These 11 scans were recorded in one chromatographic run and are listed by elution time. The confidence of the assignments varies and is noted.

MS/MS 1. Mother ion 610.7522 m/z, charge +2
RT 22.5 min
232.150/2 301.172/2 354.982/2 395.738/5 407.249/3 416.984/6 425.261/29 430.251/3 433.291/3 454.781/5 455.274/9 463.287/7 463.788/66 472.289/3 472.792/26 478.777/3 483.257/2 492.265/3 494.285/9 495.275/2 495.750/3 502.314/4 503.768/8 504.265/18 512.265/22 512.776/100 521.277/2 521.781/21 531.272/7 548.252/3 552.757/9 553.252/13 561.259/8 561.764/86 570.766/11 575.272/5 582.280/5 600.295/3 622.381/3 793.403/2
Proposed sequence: R[+6.0201]NSS[+79.9663]DSFC[+57.0215]R[+6.0201]
Probability correct: 0.25
Next best: R[+6.0201]NS[+79.9663]SDSFC[+57.0215]R[+6.0201], 0.05
Marked peaks for the first candidate:
m/z 561.764: prec-H3PO4^2
m/z 575.272: y4
m/z 548.252: b5-H3PO4

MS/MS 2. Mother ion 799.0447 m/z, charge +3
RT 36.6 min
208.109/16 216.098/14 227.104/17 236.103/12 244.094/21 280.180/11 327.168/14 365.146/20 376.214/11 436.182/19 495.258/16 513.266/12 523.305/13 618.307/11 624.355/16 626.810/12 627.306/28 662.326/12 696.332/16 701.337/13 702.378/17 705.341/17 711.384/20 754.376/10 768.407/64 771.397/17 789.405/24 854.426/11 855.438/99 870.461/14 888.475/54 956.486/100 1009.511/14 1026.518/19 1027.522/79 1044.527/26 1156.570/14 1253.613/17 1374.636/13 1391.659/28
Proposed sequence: NEK[+4.0251]PTQSVSS[+79.9663]PEATSGSTGSVEK[+4.0251]
Probability correct: 0.85
Next best: NEK[+4.0251]PTQSVS[+79.9663]SPEATSGSTGSVEK[+4.0251], 0.15
Precursor mass error: +3.5 ppm; Share of listed intensity explained: 75%
Marked peaks for the first candidate:
m/z 956.486: y10
m/z 855.438: y9
m/z 1027.522: y11
m/z 768.407: y8
m/z 888.475: b8
m/z 1044.527: b10-H3PO4
m/z 789.405: b7
m/z 244.094: b2
m/z 711.384: y7
m/z 705.341: y15-H3PO4^2
m/z 771.397: b7-H2O
m/z 1253.613: y13
m/z 227.104: internal-PE
m/z 702.378: b6
m/z 624.355: y6
m/z 216.098: a2
m/z 327.168: internal-PTQ
m/z 1009.511: y11-H2O
m/z 870.461: b8-H2O
m/z 1156.570: y12
m/z 523.305: y5
m/z 513.266: internal-PTQSV
m/z 376.214: b3
m/z 618.307: y13-H2O^2
m/z 280.180: y2

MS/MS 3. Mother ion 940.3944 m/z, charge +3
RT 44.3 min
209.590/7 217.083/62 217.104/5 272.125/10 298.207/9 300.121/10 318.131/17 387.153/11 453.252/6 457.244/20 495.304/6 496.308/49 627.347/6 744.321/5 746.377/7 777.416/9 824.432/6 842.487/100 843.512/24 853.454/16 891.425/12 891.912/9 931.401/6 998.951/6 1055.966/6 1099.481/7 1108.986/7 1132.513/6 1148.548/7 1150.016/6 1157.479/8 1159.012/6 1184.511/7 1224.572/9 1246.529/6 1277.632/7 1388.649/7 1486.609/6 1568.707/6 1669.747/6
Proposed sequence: SETSTSDNTETYQENTSS[+79.9663]SGHPTFK[+4.0251]
Probability correct: 0.35
Next best: SETSTSDNTETYQENTS[+79.9663]SSGHPTFK[+4.0251], 0.30; SETSTSDNTETYQENT[+79.9663]SSSGHPTFK[+4.0251], 0.15; SETSTSDNTETYQENTSSS[+79.9663]GHPTFK[+4.0251], 0.05
Marked peaks for the first candidate:
m/z 217.083: b2
m/z 496.308: y4
m/z 318.131: b3
m/z 387.153: b4-H2O
m/z 300.121: b3-H2O
m/z 777.416: y7
m/z 298.207: y2
m/z 1157.479: y20^2
m/z 1159.012: y21-H3PO4^2
m/z 1132.513: y10
m/z 1486.609: y13-NH3

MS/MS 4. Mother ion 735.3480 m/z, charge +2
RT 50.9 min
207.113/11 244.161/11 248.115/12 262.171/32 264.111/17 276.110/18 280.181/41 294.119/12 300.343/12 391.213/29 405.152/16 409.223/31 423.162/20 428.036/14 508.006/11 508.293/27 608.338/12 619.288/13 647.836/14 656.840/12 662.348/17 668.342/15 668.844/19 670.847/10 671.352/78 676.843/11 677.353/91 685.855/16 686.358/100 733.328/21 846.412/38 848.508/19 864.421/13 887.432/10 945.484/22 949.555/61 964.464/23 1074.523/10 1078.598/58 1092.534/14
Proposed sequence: S[+79.9663]SHETLNIVEEK[+4.0251]
Probability correct: 0.55
Next best: SS[+79.9663]HETLNIVEEK[+4.0251], 0.45
Marked peaks for the first candidate:
m/z 686.358: prec-H3PO4^2
m/z 949.555: y8
m/z 1078.598: y9
m/z 280.181: y2
m/z 262.171: y2-H2O
m/z 409.223: y3
m/z 391.213: y3-H2O
m/z 508.293: y4
m/z 423.162: b4-H3PO4
m/z 848.508: y7
m/z 1092.534: b10-H3PO4
m/z 864.421: b8-H3PO4
m/z 608.338: y10^2
m/z 294.119: b3-H3PO4

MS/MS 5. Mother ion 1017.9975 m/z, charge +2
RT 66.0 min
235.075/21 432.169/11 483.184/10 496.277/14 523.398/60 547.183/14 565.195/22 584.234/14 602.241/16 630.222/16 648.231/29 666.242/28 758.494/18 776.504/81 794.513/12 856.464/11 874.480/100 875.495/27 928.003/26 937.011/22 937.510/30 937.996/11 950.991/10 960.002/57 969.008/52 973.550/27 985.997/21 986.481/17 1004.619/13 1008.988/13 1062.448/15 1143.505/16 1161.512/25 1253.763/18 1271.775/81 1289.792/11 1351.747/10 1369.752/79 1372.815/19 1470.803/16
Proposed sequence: SM[+15.9949]GTGDTPGLEVPSS[+79.9663]PLR[+6.0201]K[+4.0251]
Probability correct: 0.85
Precursor mass error: +3.3 ppm; Share of listed intensity explained: 72%
Marked peaks:
m/z 874.480: y7
m/z 776.504: y7-H3PO4
m/z 1271.775: y12-H3PO4
m/z 1369.752: y12
m/z 523.398: y4
m/z 969.008: prec-H3PO4^2
m/z 648.231: b7-H2O
m/z 666.242: b7
m/z 973.550: y8
m/z 1161.512: b12
m/z 565.195: b6
m/z 985.997: prec-CH4SO^2
m/z 235.075: b2
m/z 1372.815: y13-H3PO4
m/z 1470.803: y13
m/z 602.241: b7-CH4SO
m/z 1143.505: b12-H2O
m/z 1062.448: b11
m/z 547.183: b6-H2O
m/z 496.277: internal-PGLEV
m/z 1008.988: prec-H2O^2
m/z 1004.619: y9-H3PO4
m/z 856.464: y7-H2O
m/z 1351.747: y12-H2O

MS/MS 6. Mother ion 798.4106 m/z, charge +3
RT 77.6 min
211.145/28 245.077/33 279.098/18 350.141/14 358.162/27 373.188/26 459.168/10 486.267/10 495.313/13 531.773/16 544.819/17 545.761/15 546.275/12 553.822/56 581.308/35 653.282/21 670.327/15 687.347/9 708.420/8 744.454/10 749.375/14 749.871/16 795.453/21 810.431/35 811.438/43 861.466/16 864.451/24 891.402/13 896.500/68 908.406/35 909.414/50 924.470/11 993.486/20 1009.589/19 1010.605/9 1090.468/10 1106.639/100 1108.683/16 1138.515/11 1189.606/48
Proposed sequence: YDALK[+4.0251]EEAS[+79.9663]PVPLTSNVGSTVK[+4.0251]
Probability correct: 0.99
Precursor mass error: +3.6 ppm; Share of listed intensity explained: 48%
Marked peaks:
m/z 1106.639: y11
m/z 896.500: y9
m/z 553.822: y11^2
m/z 1189.606: b11-H3PO4
m/z 211.145: internal-PL
m/z 795.453: y8
m/z 993.486: b9-H3PO4
m/z 1009.589: y10
m/z 279.098: b2
m/z 544.819: y11-H2O^2
m/z 749.871: b13^2 isotope
m/z 350.141: b3
m/z 749.375: b13^2
m/z 495.313: y5
m/z 924.470: b8
m/z 708.420: y7

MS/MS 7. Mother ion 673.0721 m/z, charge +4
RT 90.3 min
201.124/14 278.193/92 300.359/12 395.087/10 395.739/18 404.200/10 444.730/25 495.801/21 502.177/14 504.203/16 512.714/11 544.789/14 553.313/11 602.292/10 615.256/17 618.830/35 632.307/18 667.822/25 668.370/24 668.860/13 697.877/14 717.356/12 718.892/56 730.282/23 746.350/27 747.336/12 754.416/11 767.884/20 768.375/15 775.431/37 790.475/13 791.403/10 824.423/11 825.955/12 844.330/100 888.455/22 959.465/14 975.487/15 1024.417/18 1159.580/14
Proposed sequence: R[+6.0201]GS[+79.9663]DIDNPTLTVMDISPPSR[+6.0201]S[+79.9663]PR[+6.0201]
Probability correct: 0.95
Precursor mass error: +4.3 ppm; Share of listed intensity explained: 87%
Marked peaks:
m/z 844.330: b7
m/z 278.193: y2
m/z 718.892: y13-H3PO4^2
m/z 775.431: y14-H3PO4^2
m/z 618.830: y11-H3PO4^2
m/z 746.350: b7-H3PO4
m/z 667.822: y11^2
m/z 444.730: y7^2
m/z 668.370: y12-H3PO4^2
m/z 730.282: b6
m/z 888.455: y7
m/z 495.801: y9-H3PO4^2
m/z 767.884: y13^2
m/z 395.739: y7-H3PO4^2
m/z 632.307: b6-H3PO4
m/z 1024.417: b9-H2O
m/z 615.256: b5
m/z 975.487: y8
m/z 768.375: y20^3
m/z 201.124: internal-TV
m/z 544.789: y9^2
m/z 502.177: b4
m/z 790.475: y7-H3PO4
m/z 717.356: y12^2
m/z 825.955: y15-H3PO4^2
m/z 824.423: y14^2
m/z 553.313: y10-H3PO4^2
m/z 512.714: b9-H2O^2
m/z 602.292: y10^2
m/z 404.200: b4-H3PO4
m/z 791.403: y6

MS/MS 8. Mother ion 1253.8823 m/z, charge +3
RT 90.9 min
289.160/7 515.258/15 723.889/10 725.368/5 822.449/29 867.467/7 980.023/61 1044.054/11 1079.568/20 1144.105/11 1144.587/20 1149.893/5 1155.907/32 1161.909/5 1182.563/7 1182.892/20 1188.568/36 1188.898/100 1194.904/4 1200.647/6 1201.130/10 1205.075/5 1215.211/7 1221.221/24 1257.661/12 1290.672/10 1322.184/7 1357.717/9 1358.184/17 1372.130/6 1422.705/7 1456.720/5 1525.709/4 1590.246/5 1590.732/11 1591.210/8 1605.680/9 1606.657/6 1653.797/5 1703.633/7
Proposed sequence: KS[+79.9663]AS[+79.9663]SES[+79.9663]EAENLEAQPQSTVRPEEIPPIPENR
Probability correct: 0.30
Next best: KS[+79.9663]ASS[+79.9663]ES[+79.9663]EAENLEAQPQSTVRPEEIPPIPENR, 0.25; KSAS[+79.9663]S[+79.9663]ES[+79.9663]EAENLEAQPQSTVRPEEIPPIPENR, 0.20; KS[+79.9663]AS[+79.9663]S[+79.9663]ESEAENLEAQPQSTVRPEEIPPIPENR, 0.10
Marked peaks for the first candidate:
m/z 980.023: y17^2
m/z 822.449: y7
m/z 1221.221: prec-H3PO4^3
m/z 1079.568: y19^2
m/z 515.258: y4
m/z 1257.661: y22^2
m/z 1044.054: y18^2
m/z 1144.105: y20^2
m/z 723.889: y12^2
m/z 1290.672: y11
m/z 1357.717: y24^2
m/z 1322.184: y23^2
m/z 1703.633: b15-H3PO4
m/z 867.467: y15^2
m/z 289.160: y2
m/z 1200.647: y21^2
m/z 1456.720: y26-H3PO4^2

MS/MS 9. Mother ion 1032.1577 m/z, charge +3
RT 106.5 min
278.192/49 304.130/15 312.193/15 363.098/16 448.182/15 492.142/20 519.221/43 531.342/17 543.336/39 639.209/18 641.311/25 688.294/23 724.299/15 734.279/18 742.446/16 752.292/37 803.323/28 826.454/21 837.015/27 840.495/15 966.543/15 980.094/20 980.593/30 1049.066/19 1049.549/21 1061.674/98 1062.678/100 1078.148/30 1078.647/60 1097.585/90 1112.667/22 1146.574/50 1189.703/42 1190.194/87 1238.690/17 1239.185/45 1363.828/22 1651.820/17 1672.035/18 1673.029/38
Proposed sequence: SC[+57.0215]DEPLTPPPHSPTSMLQLIHDPVS[+79.9663]PR[+6.0201]
Probability correct: 0.60
Marked peaks:
m/z 1097.585: y20-H3PO4^2
m/z 1146.574: y20^2
m/z 278.192: y2
m/z 543.336: y5-H3PO4
m/z 803.323: b7
m/z 641.311: y5
m/z 492.142: b4
m/z 1049.066: y19-H3PO4^2
m/z 363.098: b3
m/z 312.193: internal-PLT

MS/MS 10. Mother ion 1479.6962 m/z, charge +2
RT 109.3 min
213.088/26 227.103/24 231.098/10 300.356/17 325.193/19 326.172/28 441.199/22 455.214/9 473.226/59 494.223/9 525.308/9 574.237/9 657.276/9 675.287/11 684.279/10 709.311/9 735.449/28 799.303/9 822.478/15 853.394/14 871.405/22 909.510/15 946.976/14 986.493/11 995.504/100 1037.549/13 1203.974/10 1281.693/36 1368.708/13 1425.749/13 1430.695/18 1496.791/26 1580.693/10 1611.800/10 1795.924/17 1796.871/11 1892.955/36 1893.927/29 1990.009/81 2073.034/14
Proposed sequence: TEVEDTLT[+79.9663]PPPSDAGSPFQSSPLSLGSR[+6.0201]
Probability correct: 0.95
Precursor mass error: +4.7 ppm; Share of listed intensity explained: 70%
Marked peaks:
m/z 995.504: y20^2
m/z 1990.009: y20
m/z 1281.693: y12
m/z 1892.955: y19
m/z 735.449: y7
m/z 213.088: b2-H2O
m/z 1496.791: y15
m/z 441.199: b4-H2O
m/z 871.405: b8-H3PO4
m/z 325.193: y3
m/z 1430.695: prec-H3PO4^2
m/z 1795.924: y18
m/z 822.478: y8
m/z 909.510: y9
m/z 946.976: y19^2
m/z 2073.034: y21-H3PO4
m/z 1368.708: y13
m/z 1425.749: y14
m/z 986.493: y20-H2O^2
m/z 675.287: b6
m/z 1611.800: y16
m/z 231.098: b2
m/z 657.276: b6-H2O
m/z 494.223: internal-PPPSD
m/z 574.237: b5
m/z 525.308: y5

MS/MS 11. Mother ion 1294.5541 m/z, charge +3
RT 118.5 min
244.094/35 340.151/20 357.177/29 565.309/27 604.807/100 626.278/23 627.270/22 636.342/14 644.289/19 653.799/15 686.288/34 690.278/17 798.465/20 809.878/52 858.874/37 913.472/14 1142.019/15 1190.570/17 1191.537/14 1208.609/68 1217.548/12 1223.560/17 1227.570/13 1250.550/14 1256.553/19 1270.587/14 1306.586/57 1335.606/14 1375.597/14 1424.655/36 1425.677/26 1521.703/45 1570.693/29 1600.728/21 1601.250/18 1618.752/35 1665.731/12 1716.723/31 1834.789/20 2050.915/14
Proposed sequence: QDLEGTPYLESGISLFSDDPES[+79.9663]DPS[+79.9663]EDR[+6.0201]APESAR[+6.0201]
Probability correct: 0.85
Precursor mass error: +3.2 ppm; Share of listed intensity explained: 55%
Marked peaks:
m/z 604.807: y11-H3PO4^2
m/z 1208.609: y11-H3PO4
m/z 1306.586: y11
m/z 858.874: y15-H3PO4^2
m/z 244.094: b2
m/z 1716.723: y15-H3PO4
m/z 1570.693: y28-H3PO4^2
m/z 357.177: b3
m/z 565.309: y5
m/z 626.278: b6-H2O
m/z 627.270: b6-NH3
m/z 340.151: b3-NH3
m/z 798.465: y7
m/z 644.289: b6
m/z 653.799: y11^2
m/z 636.342: y6
m/z 2050.915: b19-NH3
m/z 1191.537: y10-H2O

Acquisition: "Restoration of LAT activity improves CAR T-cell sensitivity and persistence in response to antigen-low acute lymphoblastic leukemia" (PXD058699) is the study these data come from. In terms of species, the sample is from Homo sapiens. Experimental condition: strain: Jurkat (CD22BBz CAR clone) co-incubated with NALM6; material: cells; time: 15 min co-incubation; extract: phosphopeptides (TiO2 and Fe-NTA enrichment); fraction: high pH fraction 11. The digestion used trypsin. Precursors were fragmented using HCD; instrument: Q Exactive HF-X.